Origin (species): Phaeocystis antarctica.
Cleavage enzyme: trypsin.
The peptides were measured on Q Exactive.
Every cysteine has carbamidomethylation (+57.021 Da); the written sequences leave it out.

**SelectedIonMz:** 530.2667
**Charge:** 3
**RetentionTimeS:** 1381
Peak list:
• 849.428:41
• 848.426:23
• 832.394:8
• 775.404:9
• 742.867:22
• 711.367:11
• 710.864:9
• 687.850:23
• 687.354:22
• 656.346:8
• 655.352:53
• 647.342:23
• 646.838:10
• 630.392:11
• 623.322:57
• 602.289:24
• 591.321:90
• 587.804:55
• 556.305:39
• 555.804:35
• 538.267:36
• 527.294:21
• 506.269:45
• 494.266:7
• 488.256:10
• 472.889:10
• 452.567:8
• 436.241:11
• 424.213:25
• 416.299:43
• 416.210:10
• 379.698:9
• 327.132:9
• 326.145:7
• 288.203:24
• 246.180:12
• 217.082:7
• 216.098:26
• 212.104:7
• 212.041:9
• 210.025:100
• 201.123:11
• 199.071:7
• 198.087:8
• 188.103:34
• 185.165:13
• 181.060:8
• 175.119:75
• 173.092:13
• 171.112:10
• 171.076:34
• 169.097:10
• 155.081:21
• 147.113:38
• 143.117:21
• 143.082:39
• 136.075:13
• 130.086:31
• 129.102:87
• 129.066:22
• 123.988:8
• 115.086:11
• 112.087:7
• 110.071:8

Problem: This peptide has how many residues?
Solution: Its length is 15 residues.

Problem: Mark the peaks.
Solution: [(175.119, "y1 +R"), (602.289, "y6"), (379.698, "y7++ +R"), (436.241, "y8++ +I"), (538.267, "y10++ +GM[Oxidation]"), (587.804, "y11++ +V"), (623.322, "y12++ +A"), (687.354, "y13++ +Q"), (216.098, "b2 +NT"), (506.269, "y10-CH4SO++"), (555.804, "y11-CH4SO++"), (591.321, "y12-CH4SO++"), (655.352, "y13-CH4SO++"), (198.087, "b2-H2O"), (199.071, "b2-NH3"), (326.145, "b3-H2O"), (327.132, "b3-NH3"), (188.103, "a2"), (112.087, "Imm-R-NH3"), (556.305, "y11-CH4SO++ M+1"), (687.850, "y13++ M+1")]

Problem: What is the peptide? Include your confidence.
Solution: NTQAVGM[Oxidation]IRPGSGER
How sure: firm, 99%

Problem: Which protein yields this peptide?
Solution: 50S ribosomal protein L27, chloroplastic (PANT1444_LOCUS3705, A0A7S0E4F0), residues 53 to 67.

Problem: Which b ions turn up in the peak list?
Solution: b2.

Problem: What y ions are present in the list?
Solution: y1, y6, y7, y8, y10, y11, y12 and y13.

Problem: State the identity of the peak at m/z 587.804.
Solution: m/z: 587.804 | Ion: y11++ | Description: the last 11 residues (VGMIRPGSGER), charge 2+